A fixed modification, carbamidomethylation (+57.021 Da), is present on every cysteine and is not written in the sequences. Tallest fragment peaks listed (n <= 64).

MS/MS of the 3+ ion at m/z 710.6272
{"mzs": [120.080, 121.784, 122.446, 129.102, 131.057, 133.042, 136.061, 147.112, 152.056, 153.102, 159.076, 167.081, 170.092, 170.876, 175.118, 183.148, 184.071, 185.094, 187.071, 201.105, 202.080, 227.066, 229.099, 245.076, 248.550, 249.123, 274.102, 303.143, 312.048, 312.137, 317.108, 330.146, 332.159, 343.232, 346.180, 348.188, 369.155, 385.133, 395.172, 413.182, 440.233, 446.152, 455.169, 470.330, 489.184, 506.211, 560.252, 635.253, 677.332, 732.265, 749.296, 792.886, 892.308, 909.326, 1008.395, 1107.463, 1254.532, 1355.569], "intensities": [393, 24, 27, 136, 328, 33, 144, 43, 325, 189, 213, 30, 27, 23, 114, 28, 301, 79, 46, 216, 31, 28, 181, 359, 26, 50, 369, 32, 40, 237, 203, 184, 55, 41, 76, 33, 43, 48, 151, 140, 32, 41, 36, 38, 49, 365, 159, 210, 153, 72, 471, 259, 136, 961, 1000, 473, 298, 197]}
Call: [Carbamyl]-SADEPMTTFVVCNECGNR
How sure: medium
Neutral mass: 2128.860 Da
Ion assignments: 120.08 (immonium F); 133.04 (immonium C(cam)); 159.08 (internal AD-CO); 175.12 (y1); 184.07 (b2-H2O); 187.07 (internal AD); 201.11 (internal PM-CO); 202.08 (b2); 227.07 (internal DE-H2O); 229.10 (internal PM); 245.08 (internal DE); 249.12 (internal TF); 312.14 (internal PMT-H2O); 317.11 (b3); 330.15 (internal PMT); 346.18 (y3); 348.19 (internal TFV); 446.15 (b4); 455.17 (y7++); 489.18 (y4-NH3); 506.21 (y4); 635.25 (y5); 677.33 (internal PMTTFV); 732.27 (y6-NH3); 749.30 (y6); 892.31 (y7-NH3); 909.33 (y7); 1008.40 (y8); 1107.46 (y9); 1254.53 (y10); 1355.57 (y11)

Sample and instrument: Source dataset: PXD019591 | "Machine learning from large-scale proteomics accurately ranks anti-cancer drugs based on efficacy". This sample is of Homo sapiens origin. Sample conditions: material: cancer cell line. The sample was digested using trypsin. Tandem mass spectra were obtained on Q Exactive Plus.